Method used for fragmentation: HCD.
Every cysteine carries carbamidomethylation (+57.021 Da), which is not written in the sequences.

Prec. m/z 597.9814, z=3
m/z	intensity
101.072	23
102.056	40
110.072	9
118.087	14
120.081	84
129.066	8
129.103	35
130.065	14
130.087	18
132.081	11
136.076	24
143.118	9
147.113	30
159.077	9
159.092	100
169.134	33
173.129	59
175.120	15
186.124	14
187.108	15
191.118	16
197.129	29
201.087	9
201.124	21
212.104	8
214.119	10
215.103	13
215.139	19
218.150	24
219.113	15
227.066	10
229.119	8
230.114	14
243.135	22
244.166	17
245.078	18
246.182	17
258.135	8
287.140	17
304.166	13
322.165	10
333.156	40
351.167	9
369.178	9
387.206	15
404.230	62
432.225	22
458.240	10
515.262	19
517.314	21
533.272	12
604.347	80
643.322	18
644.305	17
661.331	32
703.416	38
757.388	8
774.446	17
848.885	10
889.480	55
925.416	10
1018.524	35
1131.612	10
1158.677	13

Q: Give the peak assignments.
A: y1+ +K (147.11), y2+ +A (218.15), y3+ +W (404.23), y4+ +L (517.31), y5+ +S (604.35), y6+ +V (703.42), y7+ +A (774.45), y8+ +D (889.48), y9+ +E (1018.52), y10+ +I (1131.61), b2+ +FA (219.11), b3+ +N (333.16), b4+ +V (432.23), b5+ +T (533.27), b6+ +Q (661.33), y1-H2O+ (129.10), y1-NH3+ (130.09), y2-NH3+ (201.12), y3-NH3+ (387.21), b5-H2O+ (515.26), b6-H2O+ (643.32), b6-NH3+ (644.31), b7-NH3+ (757.39), a2+ (191.12), int NV-CO (186.12), int VS (187.11), int TQ-H2O (212.10), int NV (214.12), int IE-CO (215.14), int ED-H2O (227.07), int TQ (230.11), int IE (243.14), int ED (245.08), int SLWA (458.24), Q immonium (101.07), E immonium (102.06), F immonium (120.08), W immonium (159.09)

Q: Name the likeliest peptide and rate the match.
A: {"FANVTQIEDAVSLWAK": 0.99}